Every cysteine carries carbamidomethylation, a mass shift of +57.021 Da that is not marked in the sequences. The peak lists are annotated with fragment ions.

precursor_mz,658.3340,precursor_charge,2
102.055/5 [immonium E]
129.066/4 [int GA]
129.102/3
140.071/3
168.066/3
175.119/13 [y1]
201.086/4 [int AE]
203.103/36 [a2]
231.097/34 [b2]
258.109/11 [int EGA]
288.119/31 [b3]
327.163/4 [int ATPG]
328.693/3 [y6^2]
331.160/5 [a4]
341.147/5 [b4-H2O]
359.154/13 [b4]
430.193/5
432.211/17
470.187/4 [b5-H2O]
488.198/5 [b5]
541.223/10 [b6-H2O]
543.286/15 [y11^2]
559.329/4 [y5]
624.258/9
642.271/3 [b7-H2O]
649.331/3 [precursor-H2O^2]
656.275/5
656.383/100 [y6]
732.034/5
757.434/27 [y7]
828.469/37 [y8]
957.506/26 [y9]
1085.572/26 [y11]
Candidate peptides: {"TEGAEATPGAQKR": "near certain"}
Mods: none; Elemental formula: C53H90N18O21; Theoretical neutral mass: 1314.6528 Da; Mass error: +0.5 ppm; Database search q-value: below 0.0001; Protein: Gamma-interferon-inducible protein 16 (IFI16, Q16666); Species: Homo sapiens; Neutral mass: 1314.653 Da; Order not shown by the fragments: T1-E2, G9-K12

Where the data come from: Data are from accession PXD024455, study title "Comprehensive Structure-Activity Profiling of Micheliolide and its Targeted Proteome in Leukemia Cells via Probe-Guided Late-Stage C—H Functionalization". Source organism: Homo sapiens. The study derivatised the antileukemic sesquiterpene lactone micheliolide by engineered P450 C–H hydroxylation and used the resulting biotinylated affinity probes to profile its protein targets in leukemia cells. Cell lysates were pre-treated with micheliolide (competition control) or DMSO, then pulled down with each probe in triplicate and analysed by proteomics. Proteins were cut into peptides with trypsin. Acquisition: HCD on Q Exactive Plus.